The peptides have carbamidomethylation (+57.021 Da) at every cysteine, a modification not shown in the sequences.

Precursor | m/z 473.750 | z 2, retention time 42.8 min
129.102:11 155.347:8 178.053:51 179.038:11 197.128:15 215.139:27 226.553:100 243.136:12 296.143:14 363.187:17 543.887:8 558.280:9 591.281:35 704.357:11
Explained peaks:
y3: 363.187
y5: 591.281
y5^2: 296.143
y6: 704.357
b2: 243.136
y1-H2O: 129.102
a2: 215.139
What it could be:
1) EILPMTDK	highly likely, 90%
Modifications: none
Elemental formula: C41H71N9O14S
Calculated mass: 945.4841 Da
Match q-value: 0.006
Protein's organism: Fervidobacterium gondwanense
Precursor neutral mass: 945.485 Da
Order not fixed by the main ion series: E1-I2, P4-M5, T6-K8

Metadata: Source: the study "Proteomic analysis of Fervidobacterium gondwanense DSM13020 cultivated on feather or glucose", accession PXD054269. The sample is from Fervidobacterium gondwanense DSM 13020. Experimental condition: strain: DSM 13020; genome: CP126501. Digestion enzyme: trypsin. For these measurements the instrument was Orbitrap Exploris 480.